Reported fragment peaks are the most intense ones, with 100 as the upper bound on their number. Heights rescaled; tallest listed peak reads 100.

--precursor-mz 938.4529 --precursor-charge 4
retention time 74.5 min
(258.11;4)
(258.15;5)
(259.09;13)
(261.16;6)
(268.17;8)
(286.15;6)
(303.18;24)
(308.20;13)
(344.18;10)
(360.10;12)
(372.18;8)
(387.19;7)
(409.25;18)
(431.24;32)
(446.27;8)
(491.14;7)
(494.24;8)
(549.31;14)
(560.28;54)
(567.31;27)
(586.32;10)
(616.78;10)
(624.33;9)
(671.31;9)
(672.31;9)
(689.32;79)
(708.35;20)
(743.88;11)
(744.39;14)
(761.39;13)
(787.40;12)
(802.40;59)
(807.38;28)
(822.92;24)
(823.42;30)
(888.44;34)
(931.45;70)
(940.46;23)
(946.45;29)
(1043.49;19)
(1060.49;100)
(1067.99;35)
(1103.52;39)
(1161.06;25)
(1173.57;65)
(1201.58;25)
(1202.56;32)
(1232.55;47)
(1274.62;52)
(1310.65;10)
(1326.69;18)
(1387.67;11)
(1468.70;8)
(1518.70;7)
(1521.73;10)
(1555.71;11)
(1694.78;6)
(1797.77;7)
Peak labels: 1060.49 [y8], 689.32 [y5], 931.45 [y7], 1173.57 [y9], 802.40 [y6], 560.28 [y4], 1274.62 [y10], 431.24 [y3], 823.42 [b17^2+ M+1], 567.31 [b6], 303.18 [y2], 822.92 [b17^2+], 409.25 [int. TPPL], 549.31 [b6-H2O], 308.20 [int. PPL], 259.09 [int. EE], 787.40 [b16^2+], 360.10 [int. DED], 344.18 [int. TLE], 671.31 [y5-H2O], 372.18 [int. LEE], 491.14 [int. MDED], 286.15 [y2-NH3], 258.11 [int. EQ]
First choice: GTPPLTPSDSPQARPAASAMDEDALTLEELEEQQR
Estimated probability: 90%
Mods: none
Precursor mass error: +3.6 ppm
Cleavages seen: 12 of 34
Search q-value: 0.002

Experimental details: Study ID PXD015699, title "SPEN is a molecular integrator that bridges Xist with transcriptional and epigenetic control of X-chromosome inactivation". The sample was obtained from Mus musculus. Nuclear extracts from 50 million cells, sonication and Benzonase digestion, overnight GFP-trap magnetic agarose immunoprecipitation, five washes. Experimental condition: material: nuclear extract; extract: GFP-trap immunoprecipitate. Digestion was done with trypsin. Note that the data were acquired on Q Exactive HF-X with HCD fragmentation.